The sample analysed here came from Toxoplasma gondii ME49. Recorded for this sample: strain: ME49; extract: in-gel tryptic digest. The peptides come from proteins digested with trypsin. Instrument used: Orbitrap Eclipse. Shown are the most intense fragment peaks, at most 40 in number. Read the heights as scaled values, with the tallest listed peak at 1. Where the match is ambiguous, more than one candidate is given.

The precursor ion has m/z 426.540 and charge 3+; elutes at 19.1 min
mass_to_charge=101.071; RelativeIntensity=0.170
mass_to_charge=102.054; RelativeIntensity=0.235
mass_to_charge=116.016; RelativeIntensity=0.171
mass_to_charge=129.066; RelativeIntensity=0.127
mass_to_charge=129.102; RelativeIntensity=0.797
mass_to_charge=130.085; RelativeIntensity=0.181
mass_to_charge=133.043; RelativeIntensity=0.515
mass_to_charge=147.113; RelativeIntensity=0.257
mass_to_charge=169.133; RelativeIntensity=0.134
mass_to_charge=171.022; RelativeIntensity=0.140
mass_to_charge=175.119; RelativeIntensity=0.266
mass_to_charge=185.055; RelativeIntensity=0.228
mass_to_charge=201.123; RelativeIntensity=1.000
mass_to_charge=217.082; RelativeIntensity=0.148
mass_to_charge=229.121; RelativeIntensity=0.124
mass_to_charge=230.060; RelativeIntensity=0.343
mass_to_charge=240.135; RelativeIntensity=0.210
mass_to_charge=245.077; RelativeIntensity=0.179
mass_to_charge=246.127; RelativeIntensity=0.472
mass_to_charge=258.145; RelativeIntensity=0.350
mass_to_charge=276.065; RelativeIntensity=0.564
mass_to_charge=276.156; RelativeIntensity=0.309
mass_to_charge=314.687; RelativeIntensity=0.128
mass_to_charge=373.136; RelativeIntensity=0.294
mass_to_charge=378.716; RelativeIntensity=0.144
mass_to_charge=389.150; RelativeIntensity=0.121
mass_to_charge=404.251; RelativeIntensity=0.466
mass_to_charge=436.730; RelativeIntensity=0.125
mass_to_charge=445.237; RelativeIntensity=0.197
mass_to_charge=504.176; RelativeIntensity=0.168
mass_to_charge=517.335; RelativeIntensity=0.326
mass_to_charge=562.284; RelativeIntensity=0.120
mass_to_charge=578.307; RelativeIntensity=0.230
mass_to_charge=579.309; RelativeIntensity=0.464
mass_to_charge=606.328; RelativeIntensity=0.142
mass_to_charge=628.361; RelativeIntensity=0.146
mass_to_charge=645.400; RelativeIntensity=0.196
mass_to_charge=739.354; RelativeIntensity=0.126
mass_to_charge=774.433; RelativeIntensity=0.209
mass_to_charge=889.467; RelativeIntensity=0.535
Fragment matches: 201.12 [internal DI-28], 129.10 [y1-18], 276.07 [b2], 889.47 [y7], 133.04 [a1], 404.25 [y3], 258.15 [y2-18], 517.34 [y4], 276.16 [y2], 373.14 [internal DEQ], 147.11 [y1], 102.05 [imm E], 774.43 [y6], 445.24 [y7^2], 645.40 [y5], 130.09 [y1-17], 245.08 [internal DE], 101.07 [imm Q], 504.18 [b4], 217.08 [internal DE-28], 628.36 [y5-17], 378.72 [y6-18^2], 314.69 [y5-17^2], 229.12 [internal DI], 389.15 [b3]
Plausible peptides:
* C[Carbamidomethyl]DIDEQIKEK | 99%
PTMs: carbamidomethylation on C1
Monoisotopic mass: 1276.5969 Da
Matched intensity: 70%
Bonds covered: 8 of 9
Protein match: Uncharacterized protein (TGME49_218940, S8G8Q0)
Organism: Toxoplasma gondii
Precursor neutral mass: 1276.598 Da